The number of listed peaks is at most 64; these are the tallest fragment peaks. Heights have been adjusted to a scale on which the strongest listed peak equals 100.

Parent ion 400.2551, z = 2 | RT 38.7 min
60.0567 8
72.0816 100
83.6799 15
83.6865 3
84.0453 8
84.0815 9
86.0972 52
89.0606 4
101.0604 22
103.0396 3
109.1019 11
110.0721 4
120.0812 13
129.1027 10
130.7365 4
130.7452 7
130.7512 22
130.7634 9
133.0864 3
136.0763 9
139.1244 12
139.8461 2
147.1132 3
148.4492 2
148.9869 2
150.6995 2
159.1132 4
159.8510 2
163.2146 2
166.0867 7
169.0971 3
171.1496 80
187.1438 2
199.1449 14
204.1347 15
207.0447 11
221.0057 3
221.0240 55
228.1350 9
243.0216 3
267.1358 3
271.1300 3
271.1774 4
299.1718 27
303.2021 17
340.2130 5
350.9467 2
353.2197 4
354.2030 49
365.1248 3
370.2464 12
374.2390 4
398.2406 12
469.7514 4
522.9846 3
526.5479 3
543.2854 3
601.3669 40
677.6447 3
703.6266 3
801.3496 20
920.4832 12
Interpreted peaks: 72.0816 imm V, 84.0815 imm K-NH3, 86.0972 imm L/I, 129.1027 y1-H2O, 147.1132 y1, 171.1496 a2, 199.1449 b2, 204.1347 y2, 228.1350 int GGL, 299.1718 int GGLA, 303.2021 y3, 374.2390 y4, 601.3669 y7
Best candidate: VVGGLAVGK
Probability correct: 0.99
Calculated mass: 798.4963 Da
Error: -0.9 ppm
Matched intensity: 48%
Bonds covered: 5 of 8
Neutral mass: 798.496 Da
Residues whose order the peaks leave open: G3-L5

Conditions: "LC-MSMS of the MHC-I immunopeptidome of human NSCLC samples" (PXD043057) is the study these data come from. The sample material stems from Homo sapiens. Sample conditions: material: lung tumor tissue; clinical group: non-small cell lung carcinoma; extract: MHC class I immunoprecipitation (W6/32), eluted peptides. A protease was not used on the sample before the peptides were measured. Instrument used: orbitrap.